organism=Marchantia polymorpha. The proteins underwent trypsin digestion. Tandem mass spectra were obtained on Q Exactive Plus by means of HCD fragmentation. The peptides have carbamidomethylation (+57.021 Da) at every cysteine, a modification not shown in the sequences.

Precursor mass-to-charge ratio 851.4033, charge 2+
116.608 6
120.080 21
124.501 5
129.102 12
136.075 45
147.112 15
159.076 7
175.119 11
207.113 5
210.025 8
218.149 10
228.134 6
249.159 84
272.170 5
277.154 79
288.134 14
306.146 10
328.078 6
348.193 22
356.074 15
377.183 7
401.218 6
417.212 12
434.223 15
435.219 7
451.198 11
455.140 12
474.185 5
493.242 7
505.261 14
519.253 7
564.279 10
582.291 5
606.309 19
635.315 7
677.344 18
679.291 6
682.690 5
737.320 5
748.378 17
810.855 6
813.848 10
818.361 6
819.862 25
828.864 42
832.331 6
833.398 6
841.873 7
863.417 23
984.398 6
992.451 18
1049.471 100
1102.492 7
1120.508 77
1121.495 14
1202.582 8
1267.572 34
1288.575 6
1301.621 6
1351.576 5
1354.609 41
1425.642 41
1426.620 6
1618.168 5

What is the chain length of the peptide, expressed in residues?
It contains 17 residues.

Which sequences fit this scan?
{"YLASFAGEDAATASEAK": 0.99}

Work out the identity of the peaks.
147.112  y1
218.149  y2
434.223  y4
505.261  y5
606.309  y6
677.344  y7
748.378  y8
992.451  y10
1049.471  y11
1120.508  y12
1267.572  y13
1354.609  y14
1425.642  y15
277.154  b2
348.193  b3
435.219  b4
582.291  b5
129.102  y1-H2O
1102.492  y12-H2O
417.212  b4-H2O
564.279  b5-H2O
635.315  b6-H2O
249.159  a2
159.076  AS internal
288.134  ASF-H2O internal
306.146  ASF internal
377.183  ASFA internal
120.080  imm(F)
136.075  imm(Y)